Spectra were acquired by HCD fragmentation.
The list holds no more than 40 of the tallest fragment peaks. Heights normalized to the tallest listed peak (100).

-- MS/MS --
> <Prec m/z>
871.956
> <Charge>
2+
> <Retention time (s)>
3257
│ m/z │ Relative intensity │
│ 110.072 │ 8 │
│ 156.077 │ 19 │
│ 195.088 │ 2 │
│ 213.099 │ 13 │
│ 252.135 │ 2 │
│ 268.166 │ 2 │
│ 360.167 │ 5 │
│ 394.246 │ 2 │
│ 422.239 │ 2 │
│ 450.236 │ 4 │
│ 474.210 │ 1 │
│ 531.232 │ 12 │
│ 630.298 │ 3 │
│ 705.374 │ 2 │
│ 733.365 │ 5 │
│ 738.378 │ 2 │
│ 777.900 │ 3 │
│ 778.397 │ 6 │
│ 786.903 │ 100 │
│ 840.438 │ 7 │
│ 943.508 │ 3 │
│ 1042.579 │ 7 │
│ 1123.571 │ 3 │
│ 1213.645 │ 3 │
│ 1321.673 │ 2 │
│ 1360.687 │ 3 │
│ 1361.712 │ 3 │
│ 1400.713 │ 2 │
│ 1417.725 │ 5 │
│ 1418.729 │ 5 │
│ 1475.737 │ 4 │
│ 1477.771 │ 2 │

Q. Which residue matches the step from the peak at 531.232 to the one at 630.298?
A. The observed gap, 99.066, agrees with the residue mass of valine (V), 99.068.

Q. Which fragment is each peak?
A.
m/z 110.072: immonium H
m/z 156.077: y1
m/z 195.088: y2-H2O
m/z 213.099: y2
m/z 252.135: int PPG
m/z 268.166: b3
m/z 360.167: y3
m/z 394.246: a5
m/z 422.239: b5
m/z 450.236: int PPGPT
m/z 474.210: y4
m/z 531.232: y5
m/z 630.298: y6
m/z 738.378: y14++
m/z 777.900: y15-H2O++
m/z 778.397: y15-NH3++
m/z 786.903: y15++
m/z 840.438: y8
m/z 1123.571: y10
m/z 1321.673: y12
m/z 1360.687: y13-H2O
m/z 1475.737: y14

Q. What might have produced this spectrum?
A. GIPPGPTPWPLVGNFGH [0.99]

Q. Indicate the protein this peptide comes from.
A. Cytochrome P450 2U1 (CYP2U1, Q7Z449), residues 58 to 74.

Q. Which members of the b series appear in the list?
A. b3 and b5.

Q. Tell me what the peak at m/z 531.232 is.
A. m/z 531.232, ion y5, the last 5 residues (GNFGH), charge 1+.